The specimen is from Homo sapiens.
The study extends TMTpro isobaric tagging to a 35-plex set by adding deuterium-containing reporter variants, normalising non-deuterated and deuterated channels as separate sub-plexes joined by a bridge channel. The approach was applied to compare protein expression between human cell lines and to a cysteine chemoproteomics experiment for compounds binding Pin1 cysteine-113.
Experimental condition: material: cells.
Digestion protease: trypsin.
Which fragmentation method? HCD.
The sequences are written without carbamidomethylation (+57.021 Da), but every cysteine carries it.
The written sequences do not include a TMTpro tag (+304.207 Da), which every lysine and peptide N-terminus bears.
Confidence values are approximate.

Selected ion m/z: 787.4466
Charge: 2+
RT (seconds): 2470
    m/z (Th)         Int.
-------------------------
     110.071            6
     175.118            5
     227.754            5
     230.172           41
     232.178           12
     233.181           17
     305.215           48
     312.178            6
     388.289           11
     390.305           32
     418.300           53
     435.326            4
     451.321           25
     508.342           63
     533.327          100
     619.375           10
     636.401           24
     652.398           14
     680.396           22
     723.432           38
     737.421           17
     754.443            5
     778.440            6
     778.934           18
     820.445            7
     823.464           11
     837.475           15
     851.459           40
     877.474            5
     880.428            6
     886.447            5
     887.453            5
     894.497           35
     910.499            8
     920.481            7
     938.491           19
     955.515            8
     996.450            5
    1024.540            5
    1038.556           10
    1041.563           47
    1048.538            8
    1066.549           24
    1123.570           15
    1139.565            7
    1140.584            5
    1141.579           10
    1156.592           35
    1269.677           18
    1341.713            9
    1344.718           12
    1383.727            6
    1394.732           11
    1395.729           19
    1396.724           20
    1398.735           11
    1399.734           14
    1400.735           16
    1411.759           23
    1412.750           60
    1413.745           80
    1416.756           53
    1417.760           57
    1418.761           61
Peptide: LDFGNSQGK
Conf.: 99%
Formula: C57[13C]14H114N14[15N]4O21 | Calculated monoisotopic mass: 1572.8757 Da | Error: +1.9 ppm | Explained intensity: 55% | Bond coverage: 8 of 8 | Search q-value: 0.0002 | Protein match: Gamma-glutamylcyclotransferase (GGCT, O75223) | Stretches of unproven order: none
Annotation:
| m/z | ion |
|---|---|
| 451.321 | y1 |
| 508.342 | y2 |
| 636.401 | y3 |
| 723.432 | y4 |
| 837.475 | y5 |
| 894.497 | y6 |
| 1041.563 | y7 |
| 1156.592 | y8 |
| 418.300 | b1 |
| 533.327 | b2 |
| 680.396 | b3 |
| 737.421 | b4 |
| 851.459 | b5 |
| 938.491 | b6 |
| 1066.549 | b7 |
| 1123.570 | b8 |
| 619.375 | y3-NH3 |
| 820.445 | y5-NH3 |
| 877.474 | y6-NH3 |
| 1024.540 | y7-NH3 |
| 1139.565 | y8-NH3 |
| 920.481 | b6-H2O |
| 1048.538 | b7-H2O |
| 390.305 | a1 |
| 652.398 | a3 |
| 823.464 | a5 |
| 910.499 | a6 |
| 1038.556 | a7 |
| 778.440 | precursor-H2O^2+ |
| 778.934 | precursor-NH3^2+ |
| 305.215 | cleaved tag |